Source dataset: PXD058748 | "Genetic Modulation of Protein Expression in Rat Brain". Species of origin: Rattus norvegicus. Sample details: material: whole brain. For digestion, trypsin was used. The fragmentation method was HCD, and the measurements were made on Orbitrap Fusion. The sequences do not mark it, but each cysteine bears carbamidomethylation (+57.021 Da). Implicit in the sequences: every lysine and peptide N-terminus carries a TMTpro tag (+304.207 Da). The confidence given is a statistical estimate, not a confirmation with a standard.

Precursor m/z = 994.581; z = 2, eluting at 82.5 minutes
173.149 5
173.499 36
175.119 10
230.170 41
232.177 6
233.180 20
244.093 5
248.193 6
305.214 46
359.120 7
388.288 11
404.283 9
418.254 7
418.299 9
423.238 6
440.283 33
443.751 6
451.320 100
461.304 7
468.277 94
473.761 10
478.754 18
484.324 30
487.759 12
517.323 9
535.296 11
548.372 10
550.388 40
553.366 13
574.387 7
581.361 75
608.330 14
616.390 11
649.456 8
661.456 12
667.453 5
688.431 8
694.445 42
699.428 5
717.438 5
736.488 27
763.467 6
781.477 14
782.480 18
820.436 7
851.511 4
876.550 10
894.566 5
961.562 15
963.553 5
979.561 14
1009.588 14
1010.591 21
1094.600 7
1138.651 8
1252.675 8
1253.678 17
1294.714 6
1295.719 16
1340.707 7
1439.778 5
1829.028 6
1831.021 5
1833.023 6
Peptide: YIISLDQDSVVK
Confidence: 0.99
PTMs: only the fixed ones
Formula: C78[13C]14H152N16[15N]4O27
Calculated mass: 1987.1487 Da
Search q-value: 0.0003
Taxon: Rattus norvegicus
Residues whose order the peaks leave open: none
Labelled peaks:
| m/z | ion |
|---|---|
| 451.320 | y1 |
| 468.277 | b1 |
| 581.361 | b2 |
| 305.214 | tag ion |
| 694.445 | b3 |
| 550.388 | y2 |
| 440.283 | a1 |
| 736.488 | y4 |
| 961.562 | y6-H2O |
| 781.477 | b4 |
| 1009.588 | b6 |
| 553.366 | a2 |
| 876.550 | b5-H2O |
| 649.456 | y3 |
| 1252.675 | b8 |
| 1094.600 | y7 |
| 359.120 | int(DQD) |
| 1294.714 | y9 |
| 763.467 | b4-H2O |
| 894.566 | b5 |
| 244.093 | int(DQ) |
| 851.511 | y5 |